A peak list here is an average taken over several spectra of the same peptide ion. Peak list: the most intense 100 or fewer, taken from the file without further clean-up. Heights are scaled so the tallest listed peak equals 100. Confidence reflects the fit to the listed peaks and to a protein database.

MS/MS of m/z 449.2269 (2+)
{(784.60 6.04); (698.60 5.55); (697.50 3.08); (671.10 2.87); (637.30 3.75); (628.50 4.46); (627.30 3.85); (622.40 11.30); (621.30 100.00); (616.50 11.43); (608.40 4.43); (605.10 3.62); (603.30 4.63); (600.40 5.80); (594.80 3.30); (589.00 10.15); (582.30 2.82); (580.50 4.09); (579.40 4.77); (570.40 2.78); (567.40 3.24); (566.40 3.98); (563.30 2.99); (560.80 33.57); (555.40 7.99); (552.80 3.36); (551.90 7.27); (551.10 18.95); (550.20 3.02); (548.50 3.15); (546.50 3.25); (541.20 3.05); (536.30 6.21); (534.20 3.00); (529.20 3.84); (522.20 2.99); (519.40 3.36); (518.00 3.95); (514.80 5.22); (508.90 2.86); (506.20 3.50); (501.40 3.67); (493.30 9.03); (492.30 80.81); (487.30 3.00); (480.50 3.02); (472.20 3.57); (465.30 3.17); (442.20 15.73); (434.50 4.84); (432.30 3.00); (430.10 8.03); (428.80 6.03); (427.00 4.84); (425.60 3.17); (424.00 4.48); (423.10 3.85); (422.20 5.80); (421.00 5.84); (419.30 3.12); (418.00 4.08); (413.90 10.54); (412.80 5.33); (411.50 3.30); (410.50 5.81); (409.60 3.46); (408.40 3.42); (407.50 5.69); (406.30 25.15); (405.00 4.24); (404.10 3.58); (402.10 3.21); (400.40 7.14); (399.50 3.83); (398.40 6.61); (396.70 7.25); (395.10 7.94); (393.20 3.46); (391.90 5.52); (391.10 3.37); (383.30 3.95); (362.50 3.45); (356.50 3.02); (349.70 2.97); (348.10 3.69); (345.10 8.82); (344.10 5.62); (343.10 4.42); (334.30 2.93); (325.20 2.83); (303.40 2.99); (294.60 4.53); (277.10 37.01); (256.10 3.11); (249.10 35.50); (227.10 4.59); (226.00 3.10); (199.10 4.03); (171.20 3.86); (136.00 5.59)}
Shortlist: {"LYEPGYR": 0.85}
Matched intensity: 39% | Order not fixed by the main ion series: L1-Y2, P4-R7
Assignments: 136.00 -> Y immonium, 249.10 -> a2, 277.10 -> b2, 406.30 -> b3, 492.30 -> y4, 493.30 -> y4 13C, 621.30 -> y5, 622.40 -> y5 13C

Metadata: Species sampled: Schizosaccharomyces pombe. The method of fragmentation was CID. Fragments were measured at unit resolution, so match them within 0.5 m/z.